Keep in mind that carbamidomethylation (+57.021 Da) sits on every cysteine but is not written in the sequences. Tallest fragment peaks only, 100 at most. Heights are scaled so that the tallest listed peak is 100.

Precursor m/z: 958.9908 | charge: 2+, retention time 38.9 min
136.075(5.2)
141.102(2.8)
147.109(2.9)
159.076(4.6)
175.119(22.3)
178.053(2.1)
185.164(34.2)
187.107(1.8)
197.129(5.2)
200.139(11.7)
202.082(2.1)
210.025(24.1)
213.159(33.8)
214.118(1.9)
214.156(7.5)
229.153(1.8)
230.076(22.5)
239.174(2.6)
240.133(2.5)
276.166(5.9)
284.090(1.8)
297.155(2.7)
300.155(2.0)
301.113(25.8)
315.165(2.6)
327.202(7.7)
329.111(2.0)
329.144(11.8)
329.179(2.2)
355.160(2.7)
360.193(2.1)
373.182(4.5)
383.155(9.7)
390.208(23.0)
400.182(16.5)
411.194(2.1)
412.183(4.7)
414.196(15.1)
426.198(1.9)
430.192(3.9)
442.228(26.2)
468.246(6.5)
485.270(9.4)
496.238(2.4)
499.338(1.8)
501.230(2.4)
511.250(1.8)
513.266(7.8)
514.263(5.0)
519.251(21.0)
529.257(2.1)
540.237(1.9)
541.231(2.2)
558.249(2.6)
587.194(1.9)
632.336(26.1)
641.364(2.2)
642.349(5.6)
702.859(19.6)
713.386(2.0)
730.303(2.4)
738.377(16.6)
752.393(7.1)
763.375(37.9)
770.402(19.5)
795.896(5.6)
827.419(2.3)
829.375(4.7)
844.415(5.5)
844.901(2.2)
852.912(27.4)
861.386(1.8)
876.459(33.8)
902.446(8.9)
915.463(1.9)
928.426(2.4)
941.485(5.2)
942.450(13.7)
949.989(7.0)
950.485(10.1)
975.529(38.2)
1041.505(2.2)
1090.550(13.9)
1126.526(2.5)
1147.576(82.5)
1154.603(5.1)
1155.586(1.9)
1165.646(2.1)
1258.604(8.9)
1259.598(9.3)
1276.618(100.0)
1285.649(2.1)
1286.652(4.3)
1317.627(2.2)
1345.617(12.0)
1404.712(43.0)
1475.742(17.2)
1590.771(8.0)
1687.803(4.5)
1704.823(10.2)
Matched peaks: 1276.618: y11; 1147.576: y10; 1404.712: y12; 975.529: y8; 763.375: y6; 185.164: a2; 213.159: b2; 876.459: y7; 852.912: y15^2+; 442.228: b4; 632.336: y5; 301.113: NDA internal; 390.208: y3; 230.076: ND internal; 175.119: y1; 519.251: y4; 702.859: y12^2+; 770.402: b7; 1475.742: y13; 738.377: y13^2+; 400.182: VNDA internal; 1090.550: y9; 942.450: b9; 329.144: VND internal; 200.139: AK internal; 1704.823: y15; 950.485: precursor-18^2+ 13C; 485.270: a5; 1259.598: y11-17; 1258.604: y11-18; 902.446: y16^2+; 1590.771: y14; 513.266: b5; 327.202: b3; 752.393: b7-18; 949.989: precursor-18^2+; 276.166: y2; 795.896: y14^2+; 1154.603: b11; 1687.803: y15-17; 373.182: y3-17; 430.192: KEGD internal; 315.165: DAK internal; 496.238: b5-17; 827.419: b8; 641.364: b6; 329.179: AKE internal; 202.082: ND-28 internal; 1285.649: b12; 214.118: VN internal
Sequence: IVNDAKEGDVIMLENTR (0.99)
Chemical formula: C80H137N23O29S
Monoisotopic mass: 1915.9673 Da
Precursor error: -0.1 ppm
Intensity explained: 82%
Backbone bonds with an ion: 16 of 16
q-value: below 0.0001
Source protein: Phosphoglycerate kinase (PGK1, Q9M7P7)
Position in protein: 145-161
Organism: Phaeodactylum tricornutum
Observed mass: 1915.967 Da
Residues the ladder does not order: none

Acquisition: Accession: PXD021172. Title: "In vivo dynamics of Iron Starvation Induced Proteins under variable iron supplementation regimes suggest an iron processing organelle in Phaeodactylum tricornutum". The specimen is from Phaeodactylum tricornutum. Digest: trypsin. Instrument | Q Exactive Plus.